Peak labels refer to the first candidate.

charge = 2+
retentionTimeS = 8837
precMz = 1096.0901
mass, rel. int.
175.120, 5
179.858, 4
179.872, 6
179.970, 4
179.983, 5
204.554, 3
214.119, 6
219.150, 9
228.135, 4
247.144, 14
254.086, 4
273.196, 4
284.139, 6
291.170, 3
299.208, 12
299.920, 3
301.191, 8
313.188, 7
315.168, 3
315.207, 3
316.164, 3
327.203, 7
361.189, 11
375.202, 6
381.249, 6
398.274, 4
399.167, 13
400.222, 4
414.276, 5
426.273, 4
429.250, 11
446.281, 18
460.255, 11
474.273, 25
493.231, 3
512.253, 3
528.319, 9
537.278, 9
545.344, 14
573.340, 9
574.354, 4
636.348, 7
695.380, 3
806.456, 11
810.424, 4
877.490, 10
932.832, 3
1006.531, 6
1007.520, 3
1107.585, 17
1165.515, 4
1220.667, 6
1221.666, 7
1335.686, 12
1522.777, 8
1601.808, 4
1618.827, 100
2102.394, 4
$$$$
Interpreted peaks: [(175.12, "y1"), (214.12, "VN internal"), (219.15, "a2"), (228.14, "LGG internal"), (247.14, "b2"), (284.14, "PW internal"), (315.17, "VNT internal"), (327.20, "LVN internal"), (375.20, "FLGG internal"), (399.17, "PWD internal"), (446.28, "a5"), (474.27, "b5"), (512.25, "PWDI internal"), (537.28, "y4"), (545.34, "a6"), (573.34, "b6"), (636.35, "y5"), (806.46, "y7"), (877.49, "y8"), (1006.53, "y9"), (1107.59, "y10"), (1220.67, "y11"), (1221.67, "y11 13C"), (1335.69, "y12"), (1601.81, "y14-17"), (1618.83, "y14")]
ID: VFLGGVPWDITEAGLVNTFR (confidence 99%)
Explained intensity: 67% | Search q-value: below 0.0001 | Protein: Cytoplasmic polyadenylation element-binding protein 1 (Cpeb1, P70166) | Residues the ladder does not order: V1-F2, L3-G5, P7-W8, G14-L15, N17-F19

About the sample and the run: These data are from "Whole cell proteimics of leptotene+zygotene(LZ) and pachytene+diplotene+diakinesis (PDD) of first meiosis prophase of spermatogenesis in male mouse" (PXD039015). This sample is of Mus musculus origin. The peptides come from proteins digested with trypsin. Which instrument and fragmentation? Q Exactive Plus and HCD.